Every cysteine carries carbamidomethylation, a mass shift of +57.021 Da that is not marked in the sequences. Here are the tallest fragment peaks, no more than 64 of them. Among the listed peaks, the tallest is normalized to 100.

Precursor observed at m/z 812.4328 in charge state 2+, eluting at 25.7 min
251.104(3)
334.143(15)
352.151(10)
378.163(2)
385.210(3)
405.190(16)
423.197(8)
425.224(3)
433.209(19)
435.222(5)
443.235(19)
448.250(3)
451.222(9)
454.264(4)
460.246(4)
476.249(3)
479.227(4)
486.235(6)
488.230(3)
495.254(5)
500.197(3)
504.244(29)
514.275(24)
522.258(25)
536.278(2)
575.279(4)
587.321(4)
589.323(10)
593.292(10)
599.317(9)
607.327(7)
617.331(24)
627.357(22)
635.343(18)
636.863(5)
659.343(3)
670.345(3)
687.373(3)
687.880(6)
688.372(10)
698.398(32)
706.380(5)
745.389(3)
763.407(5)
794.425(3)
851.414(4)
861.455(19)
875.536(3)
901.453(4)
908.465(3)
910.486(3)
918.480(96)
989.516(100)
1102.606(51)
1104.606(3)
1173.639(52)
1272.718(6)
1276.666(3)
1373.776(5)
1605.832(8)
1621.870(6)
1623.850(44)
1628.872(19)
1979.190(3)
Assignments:
861.455 → y7
918.480 → y8 +G
989.516 → y9 +A
1102.606 → y10 +L
1276.666 → y12 +SS
435.222 → b4
522.258 → b5 +S
635.343 → b6 +L
706.380 → b7 +A
763.407 → b8 +G
901.453 → y8-NH3
504.244 → b5-H2O
617.331 → b6-H2O
688.372 → b7-H2O
745.389 → b8-H2O
1623.850 → precursor
ID: SLFSSLAGSQDLSRR, 0.80
Observed mass: 1622.851 Da

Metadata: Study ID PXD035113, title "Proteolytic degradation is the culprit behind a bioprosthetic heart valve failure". Species of origin: Homo sapiens. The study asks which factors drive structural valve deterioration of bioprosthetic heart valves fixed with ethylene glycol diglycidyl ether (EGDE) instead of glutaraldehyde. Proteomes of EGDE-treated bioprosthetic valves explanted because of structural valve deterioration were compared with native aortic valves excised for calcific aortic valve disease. Digestion protease: trypsin. MS instrument: maXis.